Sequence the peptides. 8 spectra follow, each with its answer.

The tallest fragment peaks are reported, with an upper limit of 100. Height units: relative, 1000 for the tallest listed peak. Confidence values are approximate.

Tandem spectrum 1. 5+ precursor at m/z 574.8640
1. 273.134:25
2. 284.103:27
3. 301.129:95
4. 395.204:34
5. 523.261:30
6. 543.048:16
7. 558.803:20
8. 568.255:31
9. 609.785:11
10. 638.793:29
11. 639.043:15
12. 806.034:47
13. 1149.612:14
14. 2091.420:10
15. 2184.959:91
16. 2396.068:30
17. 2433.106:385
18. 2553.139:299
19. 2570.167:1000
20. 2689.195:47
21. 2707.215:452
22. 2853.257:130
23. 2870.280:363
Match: YHHPQDRDRYYRNYYGYQGYR
Estimated confidence: 0.90
Other possibilities: nothing close
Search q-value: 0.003
Marked peaks:
273.134  a2
301.129  b2
395.204  y3
523.261  y4
2184.959  b16
2433.106  y18
2553.139  y19-NH3
2570.167  y19
2689.195  y20-H2O
2707.215  y20
2870.280  p

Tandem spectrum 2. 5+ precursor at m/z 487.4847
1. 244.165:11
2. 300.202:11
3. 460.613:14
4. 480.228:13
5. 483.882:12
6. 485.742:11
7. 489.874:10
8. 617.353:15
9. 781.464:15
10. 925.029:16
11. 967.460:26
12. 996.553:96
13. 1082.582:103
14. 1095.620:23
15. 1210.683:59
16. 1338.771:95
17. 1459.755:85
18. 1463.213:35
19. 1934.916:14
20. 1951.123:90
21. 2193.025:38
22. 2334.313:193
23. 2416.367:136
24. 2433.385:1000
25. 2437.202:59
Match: VARKSAPATGGVKKPHRYRPGTV
Estimated confidence: 0.90
Other possibilities: nothing close
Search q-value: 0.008
Marked peaks:
483.882  p-H2O(5+)
781.464  b8
996.553  b11
1082.582  y9
1095.620  b12
1210.683  y10
1338.771  y11
2334.313  y22
2433.385  p

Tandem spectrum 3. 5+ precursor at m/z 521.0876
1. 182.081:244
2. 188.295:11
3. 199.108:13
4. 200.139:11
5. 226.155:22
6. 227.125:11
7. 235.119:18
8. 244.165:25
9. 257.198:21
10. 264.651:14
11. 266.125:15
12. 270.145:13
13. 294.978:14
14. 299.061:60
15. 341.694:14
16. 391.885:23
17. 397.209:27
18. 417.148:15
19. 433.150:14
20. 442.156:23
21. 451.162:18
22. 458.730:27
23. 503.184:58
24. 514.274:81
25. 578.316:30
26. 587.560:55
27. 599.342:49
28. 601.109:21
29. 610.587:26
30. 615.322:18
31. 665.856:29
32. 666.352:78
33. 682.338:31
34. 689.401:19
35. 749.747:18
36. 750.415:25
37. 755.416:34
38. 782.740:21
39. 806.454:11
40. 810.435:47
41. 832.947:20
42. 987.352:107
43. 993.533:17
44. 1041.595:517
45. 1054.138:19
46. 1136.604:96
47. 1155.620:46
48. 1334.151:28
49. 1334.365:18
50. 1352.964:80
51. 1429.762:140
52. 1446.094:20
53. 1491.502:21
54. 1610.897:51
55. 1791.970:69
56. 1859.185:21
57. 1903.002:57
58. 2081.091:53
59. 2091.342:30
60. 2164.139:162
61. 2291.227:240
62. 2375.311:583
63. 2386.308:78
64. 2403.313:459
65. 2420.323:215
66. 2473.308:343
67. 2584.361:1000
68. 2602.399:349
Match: KKCGKHQPHKVTQYKKGKDSLY
Estimated confidence: 0.90
Other possibilities: nothing close
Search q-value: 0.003
Marked peaks:
182.081  y1
257.198  b2
264.651  b5-NH3(2+)
341.694  b6(2+)
397.209  b7-NH3(2+)
578.316  b10-NH3(2+)
615.322  y10(2+)
665.856  y11(2+)
682.338  y6
810.435  b7
1155.620  b10-NH3
1429.762  y12
1791.970  b15
1903.002  y16-NH3
2403.313  b21-NH3
2420.323  b21
2473.308  y21

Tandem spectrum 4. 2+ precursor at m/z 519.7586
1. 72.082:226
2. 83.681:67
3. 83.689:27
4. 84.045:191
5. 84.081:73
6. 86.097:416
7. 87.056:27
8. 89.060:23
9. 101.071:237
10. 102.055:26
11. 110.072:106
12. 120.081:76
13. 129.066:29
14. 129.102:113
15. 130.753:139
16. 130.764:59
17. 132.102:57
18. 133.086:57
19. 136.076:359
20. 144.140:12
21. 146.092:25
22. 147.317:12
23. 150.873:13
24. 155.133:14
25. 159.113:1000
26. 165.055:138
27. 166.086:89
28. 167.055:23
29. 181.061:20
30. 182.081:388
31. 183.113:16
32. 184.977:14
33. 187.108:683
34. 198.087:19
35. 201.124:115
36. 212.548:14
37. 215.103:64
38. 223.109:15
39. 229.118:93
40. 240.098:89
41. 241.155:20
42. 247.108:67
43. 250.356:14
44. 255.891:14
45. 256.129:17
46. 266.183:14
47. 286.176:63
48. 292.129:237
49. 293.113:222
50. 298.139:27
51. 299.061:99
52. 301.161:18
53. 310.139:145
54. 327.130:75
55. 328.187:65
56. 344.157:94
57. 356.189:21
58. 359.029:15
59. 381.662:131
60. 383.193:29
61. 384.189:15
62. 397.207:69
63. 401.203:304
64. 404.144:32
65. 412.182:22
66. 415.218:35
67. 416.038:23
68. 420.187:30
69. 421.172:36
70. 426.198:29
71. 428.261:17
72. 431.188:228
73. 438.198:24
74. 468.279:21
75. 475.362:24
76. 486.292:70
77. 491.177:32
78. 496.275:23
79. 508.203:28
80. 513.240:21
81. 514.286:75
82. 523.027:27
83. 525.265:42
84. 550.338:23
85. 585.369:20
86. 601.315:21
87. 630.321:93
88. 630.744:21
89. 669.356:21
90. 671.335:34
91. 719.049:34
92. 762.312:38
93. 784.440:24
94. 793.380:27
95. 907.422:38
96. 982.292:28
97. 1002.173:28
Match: SVVDISQQY
Estimated confidence: 0.99
Other possibilities: nothing close
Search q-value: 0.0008
Marked peaks:
72.082  immonium V
84.045  immonium Q-NH3
86.097  immonium L/I
101.071  immonium Q
136.076  immonium Y
159.113  a2
182.081  y1
183.113  int IS-H2O
187.108  b2
201.124  int IS
215.103  int VD
229.118  int DI
286.176  b3
292.129  y2-H2O
293.113  y2-NH3
310.139  y2
328.187  int VDI
344.157  int SQQ
383.193  b4-H2O
401.203  b4
415.218  int VDIS
420.187  y3-H2O
421.172  y3-NH3
438.198  y3
486.292  a5
496.275  b5-H2O
508.203  y4-NH3
514.286  b5
601.315  b6

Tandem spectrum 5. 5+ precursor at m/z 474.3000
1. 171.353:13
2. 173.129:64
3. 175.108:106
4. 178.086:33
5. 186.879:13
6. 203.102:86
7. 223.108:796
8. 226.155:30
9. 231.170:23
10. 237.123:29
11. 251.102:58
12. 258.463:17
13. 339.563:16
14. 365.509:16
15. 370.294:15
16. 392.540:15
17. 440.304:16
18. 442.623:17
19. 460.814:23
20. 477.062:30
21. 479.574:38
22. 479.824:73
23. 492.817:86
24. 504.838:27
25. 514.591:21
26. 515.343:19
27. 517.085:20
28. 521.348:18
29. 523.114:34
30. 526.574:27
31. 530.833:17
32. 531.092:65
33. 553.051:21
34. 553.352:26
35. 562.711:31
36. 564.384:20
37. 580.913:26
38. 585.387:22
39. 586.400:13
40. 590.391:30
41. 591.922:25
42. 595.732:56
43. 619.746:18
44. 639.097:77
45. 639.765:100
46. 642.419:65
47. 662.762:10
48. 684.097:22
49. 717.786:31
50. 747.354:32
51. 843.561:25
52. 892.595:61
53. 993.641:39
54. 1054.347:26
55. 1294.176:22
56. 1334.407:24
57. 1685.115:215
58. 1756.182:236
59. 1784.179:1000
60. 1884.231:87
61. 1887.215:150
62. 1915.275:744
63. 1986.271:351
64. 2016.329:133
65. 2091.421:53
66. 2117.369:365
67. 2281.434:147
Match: SYTTPKKNKHKRKKVKLAVL
Estimated confidence: 0.90
Other possibilities: nothing close
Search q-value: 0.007
Marked peaks:
223.108  a2
231.170  y2
251.102  b2
521.348  y13(3+)
591.922  y10(2+)
639.097  y16(3+)
1915.275  y16
2016.329  y17
2117.369  y18

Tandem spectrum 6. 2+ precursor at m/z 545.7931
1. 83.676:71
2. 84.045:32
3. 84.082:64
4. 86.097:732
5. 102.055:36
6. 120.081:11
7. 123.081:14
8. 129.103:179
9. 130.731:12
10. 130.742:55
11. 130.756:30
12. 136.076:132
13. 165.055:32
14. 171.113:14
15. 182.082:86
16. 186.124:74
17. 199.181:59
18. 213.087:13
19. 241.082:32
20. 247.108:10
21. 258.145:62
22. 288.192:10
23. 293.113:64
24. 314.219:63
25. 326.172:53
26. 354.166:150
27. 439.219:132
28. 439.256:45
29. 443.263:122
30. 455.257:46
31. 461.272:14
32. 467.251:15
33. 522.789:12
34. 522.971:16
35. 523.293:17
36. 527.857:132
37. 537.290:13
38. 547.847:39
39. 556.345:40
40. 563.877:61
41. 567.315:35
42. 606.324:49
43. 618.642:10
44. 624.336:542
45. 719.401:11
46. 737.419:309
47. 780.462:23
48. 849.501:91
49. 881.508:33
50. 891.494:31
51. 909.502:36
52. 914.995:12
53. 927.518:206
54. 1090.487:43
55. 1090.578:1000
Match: [Gln->pyro-Glu]-QELIGKKEY
Estimated confidence: 0.99
Other possibilities: nothing close
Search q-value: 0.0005
Marked peaks:
84.045  a1
84.082  immonium K-NH3
86.097  immonium L/I
102.055  immonium E
136.076  immonium Y
171.113  int IG
182.082  y1
186.124  int GK
213.087  a2
241.082  b2
258.145  int KE
293.113  y2-H2O
314.219  int GKK
326.172  a3
354.166  b3
439.219  y3
439.256  a4
443.263  int GKKE
455.257  b8(2+)
467.251  b4
567.315  y4
606.324  y5-H2O
624.336  y5
737.419  y6
780.462  b7
881.508  a8
891.494  b8-H2O
909.502  b8
1090.578  p

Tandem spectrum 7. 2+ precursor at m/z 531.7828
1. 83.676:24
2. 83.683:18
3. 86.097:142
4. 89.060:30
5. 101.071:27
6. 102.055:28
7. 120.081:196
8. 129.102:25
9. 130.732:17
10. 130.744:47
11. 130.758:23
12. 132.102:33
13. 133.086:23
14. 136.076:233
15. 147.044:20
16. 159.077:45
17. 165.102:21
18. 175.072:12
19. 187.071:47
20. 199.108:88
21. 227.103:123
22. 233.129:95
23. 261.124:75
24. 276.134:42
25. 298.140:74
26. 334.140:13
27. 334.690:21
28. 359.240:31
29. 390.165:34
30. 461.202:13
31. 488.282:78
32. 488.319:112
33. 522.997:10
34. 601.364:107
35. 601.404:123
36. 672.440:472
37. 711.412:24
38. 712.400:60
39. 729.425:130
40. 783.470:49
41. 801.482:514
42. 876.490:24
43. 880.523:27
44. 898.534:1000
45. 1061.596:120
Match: DAFQLERAI
Estimated confidence: 0.99
Other possibilities: nothing close
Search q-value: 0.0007
Marked peaks:
86.097  immonium L/I
101.071  immonium Q
102.055  immonium E
120.081  immonium F
132.102  y1
159.077  a2
187.071  b2
334.140  b3
359.240  y3
488.282  y4
601.364  y5
711.412  y6-H2O
712.400  y6-NH3
729.425  y6
876.490  y7

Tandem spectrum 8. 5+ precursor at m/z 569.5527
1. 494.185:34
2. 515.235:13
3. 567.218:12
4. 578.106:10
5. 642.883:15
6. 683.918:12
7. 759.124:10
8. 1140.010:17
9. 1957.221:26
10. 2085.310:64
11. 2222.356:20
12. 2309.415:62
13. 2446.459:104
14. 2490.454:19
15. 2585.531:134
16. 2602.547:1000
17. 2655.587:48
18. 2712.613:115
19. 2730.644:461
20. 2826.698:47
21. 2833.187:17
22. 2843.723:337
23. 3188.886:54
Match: LKGVHSHKKKKIRTSPTFRRPKTL
Estimated confidence: 0.90
Other possibilities: nothing close
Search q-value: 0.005
Marked peaks:
1957.221  y16
2085.310  y17
2222.356  y18
2309.415  y19
2446.459  y20
2585.531  y22-NH3
2602.547  y22
2712.613  b23
2730.644  y23
2843.723  p

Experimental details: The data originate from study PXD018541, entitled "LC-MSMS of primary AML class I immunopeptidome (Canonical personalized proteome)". In terms of species, the sample is from Homo sapiens. The study sought tumor-specific antigens for an anti-leukemia vaccine by deep profiling of MHC class I-presented peptides from primary acute myeloid leukemia samples of 19 patients. Immunopeptidomes were searched against personalized canonical proteomes derived from each patient's RNA sequencing. One patient sample was expanded as a xenograft tumor in immunodeficient mice. The experiment did not involve protease digestion of the sample. The mass spectrometer was Q Exactive HF.